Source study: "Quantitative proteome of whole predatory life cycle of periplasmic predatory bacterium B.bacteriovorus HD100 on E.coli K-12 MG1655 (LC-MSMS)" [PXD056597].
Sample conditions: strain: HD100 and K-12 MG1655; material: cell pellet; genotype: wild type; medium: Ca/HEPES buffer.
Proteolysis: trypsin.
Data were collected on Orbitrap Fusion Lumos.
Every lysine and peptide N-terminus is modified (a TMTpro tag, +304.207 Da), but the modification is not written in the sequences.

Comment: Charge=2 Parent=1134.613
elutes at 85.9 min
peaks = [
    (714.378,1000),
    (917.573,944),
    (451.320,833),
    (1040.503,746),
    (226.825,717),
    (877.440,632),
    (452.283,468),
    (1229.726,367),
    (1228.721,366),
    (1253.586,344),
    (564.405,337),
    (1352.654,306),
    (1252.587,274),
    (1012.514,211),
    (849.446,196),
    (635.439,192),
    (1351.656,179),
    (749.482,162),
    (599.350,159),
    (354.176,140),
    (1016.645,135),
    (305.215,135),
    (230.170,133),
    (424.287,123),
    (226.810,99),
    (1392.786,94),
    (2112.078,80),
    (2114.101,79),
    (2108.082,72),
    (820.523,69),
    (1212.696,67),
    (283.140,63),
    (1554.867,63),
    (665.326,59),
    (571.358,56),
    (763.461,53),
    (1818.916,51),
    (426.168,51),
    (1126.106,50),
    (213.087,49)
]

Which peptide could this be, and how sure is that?
FFDYYPDVPANAIK
Chance of being right: 0.99

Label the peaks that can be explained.
  213.087 int(PD)
  283.140 int(PAN)
  305.215 intact tag
  354.176 int(PANA)
  424.287 a1
  426.168 int(FDY)
  451.320 y1
  452.283 b1
  564.405 y2
  571.358 a2
  599.350 b2
  635.439 y3
  714.378 b3
  749.482 y4
  820.523 y5
  849.446 a4
  877.440 b4
  917.573 y6
  1012.514 a5
  1016.645 y7
  1040.503 b5
  1126.106 precursor-NH3²⁺
  1228.721 y9
  1229.726 y9 M+1
  1252.587 b7
  1253.586 b7 M+1
  1351.656 b8

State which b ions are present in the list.
b1, b2, b3, b4, b5, b7 and b8.